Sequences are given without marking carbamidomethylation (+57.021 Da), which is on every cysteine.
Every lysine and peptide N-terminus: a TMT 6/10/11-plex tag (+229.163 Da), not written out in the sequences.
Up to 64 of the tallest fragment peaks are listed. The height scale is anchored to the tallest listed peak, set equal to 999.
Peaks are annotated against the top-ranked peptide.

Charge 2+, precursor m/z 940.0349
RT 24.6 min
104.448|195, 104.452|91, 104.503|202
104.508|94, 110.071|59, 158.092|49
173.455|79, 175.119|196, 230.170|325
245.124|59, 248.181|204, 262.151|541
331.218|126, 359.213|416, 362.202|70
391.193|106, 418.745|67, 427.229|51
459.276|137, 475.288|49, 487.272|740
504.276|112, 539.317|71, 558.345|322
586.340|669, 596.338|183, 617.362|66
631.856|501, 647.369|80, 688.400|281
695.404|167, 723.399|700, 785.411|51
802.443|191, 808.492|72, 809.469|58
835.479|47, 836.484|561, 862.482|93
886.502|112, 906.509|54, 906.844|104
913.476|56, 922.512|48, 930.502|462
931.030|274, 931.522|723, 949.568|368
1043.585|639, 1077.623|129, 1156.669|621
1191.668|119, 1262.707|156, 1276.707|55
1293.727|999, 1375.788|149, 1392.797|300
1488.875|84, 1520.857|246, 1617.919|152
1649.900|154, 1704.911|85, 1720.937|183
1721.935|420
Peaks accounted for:
110.071	immonium H
158.092	y1-NH3
175.119	y1
230.170	tag ion
245.124	y2-NH3
262.151	y2
331.218	a1
359.213	b1
391.193	y3
427.229	internal IQNA
459.276	a2
487.272	b2
504.276	y4
539.317	b7^2
558.345	a3
586.340	b3
596.338	b8^2
617.362	y5
631.856	b9^2
647.369	y11^2
688.400	y6
695.404	a4
723.399	b4
785.411	y7-NH3
802.443	y7
808.492	a5
809.469	b12^2
836.484	b5
913.476	y8-NH3
930.502	y8
931.030	precursor-H2O^2
931.522	precursor-NH3^2
949.568	b6
1043.585	y9
1077.623	b7
1156.669	y10
1191.668	b8
1262.707	b9
1276.707	y11-NH3
1293.727	y11
1375.788	b10
1392.797	y12
1488.875	b11
1520.857	y13
1617.919	b12
Match: EQVHLIQNAIIESR
Chance of being right: 0.99
Modifications: only the fixed ones; Chemical formula: C79[13C]4H140N23[15N]O25; Precursor mass error: +1.4 ppm; Species: Homo sapiens; Precursor neutral mass: 1878.055 Da

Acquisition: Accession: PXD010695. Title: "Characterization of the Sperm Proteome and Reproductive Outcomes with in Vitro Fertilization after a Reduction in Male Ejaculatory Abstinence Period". The sample comes from Homo sapiens. Sample details: material: sperm from semen; clinical group: normal. For digestion, trypsin was used. Instrument: Orbitrap Fusion; fragmentation: HCD.